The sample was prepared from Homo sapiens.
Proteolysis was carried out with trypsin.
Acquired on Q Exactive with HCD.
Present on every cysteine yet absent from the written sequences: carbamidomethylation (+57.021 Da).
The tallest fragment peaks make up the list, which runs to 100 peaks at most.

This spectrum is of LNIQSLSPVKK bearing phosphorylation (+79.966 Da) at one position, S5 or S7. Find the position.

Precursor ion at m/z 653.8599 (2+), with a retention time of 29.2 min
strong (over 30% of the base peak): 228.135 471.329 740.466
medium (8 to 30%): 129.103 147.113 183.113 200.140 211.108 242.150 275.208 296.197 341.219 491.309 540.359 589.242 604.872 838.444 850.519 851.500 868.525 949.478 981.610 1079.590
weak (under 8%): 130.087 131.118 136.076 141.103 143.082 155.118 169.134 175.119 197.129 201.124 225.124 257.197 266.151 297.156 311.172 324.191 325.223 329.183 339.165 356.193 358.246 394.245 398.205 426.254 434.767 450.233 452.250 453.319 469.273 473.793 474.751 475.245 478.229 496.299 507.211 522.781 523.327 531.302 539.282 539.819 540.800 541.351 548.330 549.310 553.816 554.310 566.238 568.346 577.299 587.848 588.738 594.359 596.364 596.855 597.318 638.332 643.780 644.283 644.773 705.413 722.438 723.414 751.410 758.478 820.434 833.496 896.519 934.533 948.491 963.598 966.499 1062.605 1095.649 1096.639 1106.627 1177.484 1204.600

Putting the modification on S7 matches y5 at 638.332 and y6 at 751.410; putting it on S5 does not. The modified site is S7, giving LNIQSLS(+79.97)PVKK.

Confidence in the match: 99%
Assigned peaks: 129.103 -> y1-H2O | 130.087 -> y1-NH3 | 147.113 -> y1 | 169.134 -> internal PV-CO | 183.113 -> internal SL-H2O | 197.129 -> internal PV | 200.140 -> a2 | 201.124 -> internal SL | 211.108 -> b2-NH3 | 228.135 -> b2 | 242.150 -> internal IQ | 257.197 -> y2-H2O | 275.208 -> y2 | 311.172 -> internal IQS-H2O | 324.191 -> b3-NH3 | 325.223 -> internal PVK | 329.183 -> internal IQS | 341.219 -> b3 | 356.193 -> internal NIQ | 434.767 -> y8-H3PO4^2+ | 452.250 -> b4-NH3 | 453.319 -> y4-H2O | 469.273 -> b4 | 471.329 -> y4 | 474.751 -> y8-H2O^2+ | 475.245 -> y8-NH3^2+ | 491.309 -> y9-H3PO4^2+ | 539.282 -> b5-NH3 | 548.330 -> y10-H3PO4^2+ | 597.318 -> y10^2+ | 604.872 -> p-H3PO4^2+ | 638.332 -> y5 | 740.466 -> y7-H3PO4 | 751.410 -> y6 | 820.434 -> y7-H2O | 838.444 -> y7 | 868.525 -> y8-H3PO4 | 934.533 -> b9-H3PO4 | 948.491 -> y8-H2O | 949.478 -> y8-NH3 | 966.499 -> y8 | 981.610 -> y9-H3PO4 | 1079.590 -> y9 | 1095.649 -> y10-H3PO4